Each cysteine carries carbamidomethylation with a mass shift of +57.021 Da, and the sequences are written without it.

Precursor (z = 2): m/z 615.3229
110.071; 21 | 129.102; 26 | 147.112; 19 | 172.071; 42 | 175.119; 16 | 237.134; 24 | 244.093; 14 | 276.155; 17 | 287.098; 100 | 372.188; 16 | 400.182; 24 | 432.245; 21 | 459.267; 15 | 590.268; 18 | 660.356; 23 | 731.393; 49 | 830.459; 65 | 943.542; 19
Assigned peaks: 147.112 is y_1 +K, 276.155 is y_2 +E, 432.245 is y_4 +GV, 660.356 is y_6 +ID, 731.393 is y_7 +A, 830.459 is y_8 +V, 943.542 is y_9 +I, 172.071 is b_2 +NG, 287.098 is b_3 +D, 400.182 is b_4 +I, 129.102 is y_1-H2O, 372.188 is a_4
Putative IDs: {"NGDIVAIDGVEK": "very high"}
PTMs: none
Molecular formula: C52H88N14O20
Theoretical neutral mass: 1228.6299 Da
Intensity explained: 79%
Bonds covered: 8 of 11
Neutral mass: 1228.631 Da

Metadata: Conditions of this sample: material: biological traces on historical clothing; extract: SDS-PAGE single band, trypsin digest. For digestion, trypsin was used. Acquisition instrument: Orbitrap Astral.